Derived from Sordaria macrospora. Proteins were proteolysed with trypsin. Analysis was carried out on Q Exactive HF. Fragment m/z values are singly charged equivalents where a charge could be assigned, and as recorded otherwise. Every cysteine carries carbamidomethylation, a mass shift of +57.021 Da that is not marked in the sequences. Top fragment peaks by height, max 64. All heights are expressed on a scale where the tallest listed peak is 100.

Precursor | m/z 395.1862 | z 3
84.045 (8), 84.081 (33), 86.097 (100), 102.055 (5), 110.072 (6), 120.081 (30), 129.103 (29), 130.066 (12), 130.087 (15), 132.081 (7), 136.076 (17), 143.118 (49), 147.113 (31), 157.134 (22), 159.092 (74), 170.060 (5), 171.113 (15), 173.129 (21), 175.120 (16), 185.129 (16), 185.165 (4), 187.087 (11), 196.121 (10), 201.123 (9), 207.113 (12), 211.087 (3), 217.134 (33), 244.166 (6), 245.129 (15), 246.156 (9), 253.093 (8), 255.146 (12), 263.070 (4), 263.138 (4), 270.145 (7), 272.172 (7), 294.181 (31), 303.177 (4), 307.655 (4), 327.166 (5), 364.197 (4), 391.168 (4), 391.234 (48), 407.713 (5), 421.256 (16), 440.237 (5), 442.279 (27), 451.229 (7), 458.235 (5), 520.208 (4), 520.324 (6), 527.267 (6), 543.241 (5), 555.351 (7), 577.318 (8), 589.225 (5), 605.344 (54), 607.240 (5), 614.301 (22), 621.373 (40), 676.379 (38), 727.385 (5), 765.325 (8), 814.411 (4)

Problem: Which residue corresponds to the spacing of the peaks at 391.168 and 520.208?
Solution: The match is glutamate (E): gap 129.040, residue mass 129.043.

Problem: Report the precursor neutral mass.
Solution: Result 1182.537 Da; calc: (m/z − 1.00728) × 3.

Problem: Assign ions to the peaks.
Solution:
mz,ion
147.113,y1 +K
294.181,y2 +F
391.234,y3 +P
196.121,y3^2
577.318,y4 +W
391.168,b3 +KDM(ox)
520.208,b4 +E
607.240,b5 +S
129.103,y1-H2O
130.087,y1-NH3
327.166,b3-CH4SO
543.241,b5-CH4SO
589.225,b5-H2O
84.045,immonium E-H2O
84.081,immonium K-NH3
102.055,immonium E
120.081,immonium F
159.092,immonium W

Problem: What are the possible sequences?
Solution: KDM(ox)ESWPFK - 0.99

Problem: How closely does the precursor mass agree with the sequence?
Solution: That is an error of -1.0 ppm, since the calculated m/z is 395.1866.

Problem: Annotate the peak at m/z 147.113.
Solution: The peak at m/z 147.113 belongs to y1, i.e. the last residue (K), charge 1+.